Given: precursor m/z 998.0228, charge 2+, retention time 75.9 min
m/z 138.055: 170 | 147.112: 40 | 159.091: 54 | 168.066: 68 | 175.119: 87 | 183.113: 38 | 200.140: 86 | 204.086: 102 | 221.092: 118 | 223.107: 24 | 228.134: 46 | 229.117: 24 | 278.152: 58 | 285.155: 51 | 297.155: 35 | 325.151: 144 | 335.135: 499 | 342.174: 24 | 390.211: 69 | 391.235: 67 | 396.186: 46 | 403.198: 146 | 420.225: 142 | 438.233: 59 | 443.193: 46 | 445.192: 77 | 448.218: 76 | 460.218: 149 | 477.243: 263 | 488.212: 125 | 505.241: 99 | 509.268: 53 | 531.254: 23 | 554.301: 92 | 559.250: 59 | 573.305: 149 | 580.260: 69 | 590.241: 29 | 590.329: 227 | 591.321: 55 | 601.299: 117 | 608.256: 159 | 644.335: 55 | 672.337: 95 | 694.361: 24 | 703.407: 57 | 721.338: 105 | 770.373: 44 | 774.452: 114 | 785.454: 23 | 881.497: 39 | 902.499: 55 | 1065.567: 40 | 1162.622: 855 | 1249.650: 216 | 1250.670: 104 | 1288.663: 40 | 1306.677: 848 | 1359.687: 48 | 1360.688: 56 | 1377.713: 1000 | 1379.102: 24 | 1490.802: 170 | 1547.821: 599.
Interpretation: no reliable match
Observed mass: 1994.031 Da

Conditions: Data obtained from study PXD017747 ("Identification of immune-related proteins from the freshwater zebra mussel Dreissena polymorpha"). The sample derives from Dreissena polymorpha. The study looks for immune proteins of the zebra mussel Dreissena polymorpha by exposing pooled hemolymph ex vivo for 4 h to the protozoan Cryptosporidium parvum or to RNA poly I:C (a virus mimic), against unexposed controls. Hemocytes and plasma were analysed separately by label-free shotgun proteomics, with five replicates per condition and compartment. The digesting enzyme was trypsin. Instrument: Q Exactive HF.